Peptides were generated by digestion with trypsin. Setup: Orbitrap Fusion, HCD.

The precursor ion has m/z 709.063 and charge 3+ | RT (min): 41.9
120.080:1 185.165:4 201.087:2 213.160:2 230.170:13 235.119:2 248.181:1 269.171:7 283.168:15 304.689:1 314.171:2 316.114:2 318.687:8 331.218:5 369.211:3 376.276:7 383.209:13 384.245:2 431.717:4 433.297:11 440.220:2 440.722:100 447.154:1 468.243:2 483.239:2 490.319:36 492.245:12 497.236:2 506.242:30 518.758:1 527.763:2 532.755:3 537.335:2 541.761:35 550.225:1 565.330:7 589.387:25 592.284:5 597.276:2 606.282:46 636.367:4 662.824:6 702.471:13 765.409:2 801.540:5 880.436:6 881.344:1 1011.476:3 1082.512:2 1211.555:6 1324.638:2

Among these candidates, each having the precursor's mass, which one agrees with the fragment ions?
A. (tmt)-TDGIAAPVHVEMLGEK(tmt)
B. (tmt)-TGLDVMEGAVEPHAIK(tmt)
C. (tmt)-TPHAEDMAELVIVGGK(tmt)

The peptide is (tmt)-TPHAEDMAELVIVGGK(tmt) (C). Matched ions (b and y): 2 for A, 2 for B and 23 for C.

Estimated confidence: almost certain, 99%
Assignments:
* 185.165 = int(LV-CO)
* 201.087 = int(AE)
* 213.160 = int(LV)
* 230.170 = whole tag
* 235.119 = int(PH)
* 283.168 = b3++
* 314.171 = int(AEL)
* 316.114 = int(AED)
* 318.687 = b4++
* 331.218 = b1
* 376.276 = y1
* 383.209 = b5++
* 431.717 = b6-H2O++
* 433.297 = y2
* 440.722 = b6++
* 447.154 = int(AEDM)
* 490.319 = y3
* 497.236 = b7-H2O++
* 506.242 = b7++
* 532.755 = b8-H2O++
* 537.335 = a3
* 541.761 = b8++
* 550.225 = int(PHAED)
* 565.330 = b3
* 589.387 = y4
* 597.276 = b9-H2O++
* 606.282 = b9++
* 636.367 = b4
* 662.824 = b10++
* 702.471 = y5
* 765.409 = b5
* 801.540 = y6
* 880.436 = b6
* 1011.476 = b7
* 1082.512 = b8
* 1211.555 = b9
* 1324.638 = b10